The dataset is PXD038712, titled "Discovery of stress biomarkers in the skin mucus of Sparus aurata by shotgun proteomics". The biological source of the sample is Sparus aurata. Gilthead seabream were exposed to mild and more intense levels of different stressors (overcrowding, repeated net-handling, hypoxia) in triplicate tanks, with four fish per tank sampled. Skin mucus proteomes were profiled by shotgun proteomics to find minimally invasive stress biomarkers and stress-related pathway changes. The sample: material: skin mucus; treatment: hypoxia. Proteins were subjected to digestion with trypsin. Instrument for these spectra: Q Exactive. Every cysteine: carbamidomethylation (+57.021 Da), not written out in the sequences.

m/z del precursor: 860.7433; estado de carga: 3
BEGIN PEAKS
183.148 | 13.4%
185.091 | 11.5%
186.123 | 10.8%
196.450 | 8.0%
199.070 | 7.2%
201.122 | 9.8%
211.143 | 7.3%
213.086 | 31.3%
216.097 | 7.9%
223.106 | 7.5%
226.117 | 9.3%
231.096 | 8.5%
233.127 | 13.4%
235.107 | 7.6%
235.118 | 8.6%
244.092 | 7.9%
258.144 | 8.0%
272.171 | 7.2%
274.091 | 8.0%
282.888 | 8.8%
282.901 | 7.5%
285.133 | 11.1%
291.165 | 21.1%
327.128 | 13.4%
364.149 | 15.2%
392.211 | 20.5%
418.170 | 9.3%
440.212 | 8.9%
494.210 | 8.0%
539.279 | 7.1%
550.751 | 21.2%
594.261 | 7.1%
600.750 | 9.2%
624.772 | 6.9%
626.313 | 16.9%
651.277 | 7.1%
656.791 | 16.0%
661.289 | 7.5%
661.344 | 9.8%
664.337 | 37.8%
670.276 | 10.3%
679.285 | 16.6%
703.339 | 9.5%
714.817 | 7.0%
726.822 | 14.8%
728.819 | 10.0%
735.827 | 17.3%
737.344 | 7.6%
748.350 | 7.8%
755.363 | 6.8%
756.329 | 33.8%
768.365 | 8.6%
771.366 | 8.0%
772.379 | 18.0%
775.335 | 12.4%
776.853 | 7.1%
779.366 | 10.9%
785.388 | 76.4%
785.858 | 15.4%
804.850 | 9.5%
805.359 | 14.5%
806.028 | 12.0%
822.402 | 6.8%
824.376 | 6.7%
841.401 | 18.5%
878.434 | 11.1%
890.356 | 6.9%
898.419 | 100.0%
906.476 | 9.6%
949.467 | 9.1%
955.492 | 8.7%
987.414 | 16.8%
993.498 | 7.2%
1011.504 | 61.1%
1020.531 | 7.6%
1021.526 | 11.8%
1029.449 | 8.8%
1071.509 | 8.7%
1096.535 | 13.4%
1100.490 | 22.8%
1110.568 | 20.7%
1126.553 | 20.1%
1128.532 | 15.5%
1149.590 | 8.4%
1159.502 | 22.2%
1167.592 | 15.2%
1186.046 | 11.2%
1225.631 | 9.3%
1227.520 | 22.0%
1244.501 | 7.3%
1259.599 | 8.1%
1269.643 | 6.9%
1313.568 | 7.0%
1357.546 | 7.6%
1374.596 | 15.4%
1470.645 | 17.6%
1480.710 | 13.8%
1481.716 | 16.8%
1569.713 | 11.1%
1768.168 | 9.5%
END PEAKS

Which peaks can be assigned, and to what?
y3 +SGK at 291.165 | y4 +T at 392.211 | y5 +F at 539.279 | y6 +S at 626.313 | y8 +SQ at 841.401 | y9 +G at 898.419 | y10 +L at 1011.504 | y11 +V at 1110.568 | y12 +G at 1167.592 | y15 +PDT at 1480.710 | b2 +LP at 211.143 | b4 +DN at 440.212 | b7 +PER at 822.402 | b9 +YD at 1100.490 | b9++ at 550.751 | b11++ +PD at 656.791 | b13 +TG at 1470.645 | b13++ at 735.827 | b14 +V at 1569.713 | y2-H2O at 186.123 | y7-NH3 at 737.344 | y8-NH3 at 824.376 | y10-H2O at 993.498 | y12-H2O at 1149.590 | b13-H2O++ at 726.822 | b14-NH3++ at 776.853 | a2 at 183.148 | internal-TGV at 258.144 | internal-PDN at 327.128 | internal-PERYD at 661.289 | y15 isotope at 1481.716

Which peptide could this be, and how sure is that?
LPDNPERYDPDTGVLGSQSFTSGK - 99%

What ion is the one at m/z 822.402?
m/z 822.402 is b7: the first 7 residues (LPDNPER), charge 1+.

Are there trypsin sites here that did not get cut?
Missed sites: 1, after R7.

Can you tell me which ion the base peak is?
Identity of m/z 898.419: y9 - the last 9 residues (GSQSFTSGK), charge 1+.